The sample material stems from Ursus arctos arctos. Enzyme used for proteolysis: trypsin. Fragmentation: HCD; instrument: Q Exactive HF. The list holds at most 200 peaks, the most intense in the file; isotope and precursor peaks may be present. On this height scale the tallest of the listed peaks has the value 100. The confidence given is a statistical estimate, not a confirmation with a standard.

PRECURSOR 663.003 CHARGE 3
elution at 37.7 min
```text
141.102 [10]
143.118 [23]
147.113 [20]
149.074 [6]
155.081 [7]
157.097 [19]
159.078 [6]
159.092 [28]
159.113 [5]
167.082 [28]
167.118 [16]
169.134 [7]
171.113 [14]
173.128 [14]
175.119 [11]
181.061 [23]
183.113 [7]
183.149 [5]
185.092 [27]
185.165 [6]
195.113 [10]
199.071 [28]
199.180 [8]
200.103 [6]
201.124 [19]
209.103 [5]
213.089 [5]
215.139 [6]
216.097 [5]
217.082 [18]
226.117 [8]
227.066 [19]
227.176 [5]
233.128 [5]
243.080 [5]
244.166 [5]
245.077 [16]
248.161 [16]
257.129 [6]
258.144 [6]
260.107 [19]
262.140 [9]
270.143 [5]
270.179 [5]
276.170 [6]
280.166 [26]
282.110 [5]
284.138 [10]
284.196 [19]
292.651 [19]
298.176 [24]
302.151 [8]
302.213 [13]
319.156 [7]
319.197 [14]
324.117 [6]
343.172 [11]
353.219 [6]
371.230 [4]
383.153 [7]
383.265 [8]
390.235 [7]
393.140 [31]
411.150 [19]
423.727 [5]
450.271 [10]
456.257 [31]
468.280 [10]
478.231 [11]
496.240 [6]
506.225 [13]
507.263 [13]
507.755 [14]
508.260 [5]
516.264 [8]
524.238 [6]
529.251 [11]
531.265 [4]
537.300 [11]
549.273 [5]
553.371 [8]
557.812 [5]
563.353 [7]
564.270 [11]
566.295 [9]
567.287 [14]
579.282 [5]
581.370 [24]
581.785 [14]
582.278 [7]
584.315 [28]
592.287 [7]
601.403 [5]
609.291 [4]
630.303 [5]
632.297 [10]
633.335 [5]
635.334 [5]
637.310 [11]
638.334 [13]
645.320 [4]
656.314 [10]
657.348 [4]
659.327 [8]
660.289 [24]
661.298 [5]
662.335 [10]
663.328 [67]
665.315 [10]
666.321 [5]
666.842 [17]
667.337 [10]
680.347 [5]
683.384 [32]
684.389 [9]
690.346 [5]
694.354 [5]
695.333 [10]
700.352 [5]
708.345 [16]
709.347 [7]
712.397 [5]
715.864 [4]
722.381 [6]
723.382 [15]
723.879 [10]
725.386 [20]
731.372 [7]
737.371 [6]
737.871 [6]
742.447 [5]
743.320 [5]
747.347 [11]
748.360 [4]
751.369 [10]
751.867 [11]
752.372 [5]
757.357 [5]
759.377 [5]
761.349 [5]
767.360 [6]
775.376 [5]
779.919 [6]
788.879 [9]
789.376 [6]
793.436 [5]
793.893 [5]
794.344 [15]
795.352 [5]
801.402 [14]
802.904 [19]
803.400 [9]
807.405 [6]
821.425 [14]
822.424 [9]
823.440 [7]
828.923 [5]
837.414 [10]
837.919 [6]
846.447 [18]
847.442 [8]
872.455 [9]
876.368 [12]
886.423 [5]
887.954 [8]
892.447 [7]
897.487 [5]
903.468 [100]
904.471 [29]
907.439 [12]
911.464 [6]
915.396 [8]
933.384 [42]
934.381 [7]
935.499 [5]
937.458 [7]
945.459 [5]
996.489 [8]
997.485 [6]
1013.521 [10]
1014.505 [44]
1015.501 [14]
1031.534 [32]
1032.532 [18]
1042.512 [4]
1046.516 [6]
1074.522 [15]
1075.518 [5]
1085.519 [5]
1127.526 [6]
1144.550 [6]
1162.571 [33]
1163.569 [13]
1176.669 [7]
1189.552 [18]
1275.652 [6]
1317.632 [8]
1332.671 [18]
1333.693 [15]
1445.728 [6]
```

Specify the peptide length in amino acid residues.
Residues: 18.

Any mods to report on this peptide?
Modifications to report: none.

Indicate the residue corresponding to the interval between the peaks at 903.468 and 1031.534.
The spacing comes out at 128.066. That corresponds to glutamine (Q), residue mass 128.059.

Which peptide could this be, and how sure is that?
EDPSLLGLMQGYVQHATK (prob. 99%)

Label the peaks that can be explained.
147.113 y1, 217.082 a2, 227.066 b2-H2O, 245.077 b2, 248.161 y2, 280.166 internal PSL-H2O, 284.196 internal LLG, 298.176 internal PSL, 302.151 internal GLM, 319.197 y3, 324.117 b3-H2O, 371.230 internal SLLG, 411.150 b4-H2O, 423.727 y7 2+, 456.257 y4, 468.280 internal PSLLG, 507.263 y9-H2O 2+, 507.755 y9-NH3 2+, 508.260 y9-NH3 2+ isotope, 516.264 y9 2+, 524.238 b5-H2O, 567.287 y5-NH3, 581.370 internal PSLLGL, 581.785 y10 2+, 584.315 y5, 638.334 y11 2+, 666.842 y12 2+, 683.384 y6, 684.389 y6 isotope, 723.382 y13 2+, 723.879 y13 2+ isotope, 779.919 y14 2+, 823.440 y15 2+, 846.447 y7, 903.468 y8, 904.471 y8 isotope, 1013.521 y9-H2O, 1014.505 y9-NH3, 1015.501 y9-NH3 isotope, 1031.534 y9, 1032.532 y9 isotope, 1144.550 y10-H2O, 1162.571 y10, 1163.569 y10 isotope, 1275.652 y11, 1332.671 y12

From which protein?
Apolipoprotein C-III (APOC3, A0A452S109, Ursus americanus), residues 24 to 41.

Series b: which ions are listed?
b2.

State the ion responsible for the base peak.
The signal at m/z 903.468 is annotated y8: the last 8 residues (GYVQHATK), charge 1+.

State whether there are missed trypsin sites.
None present.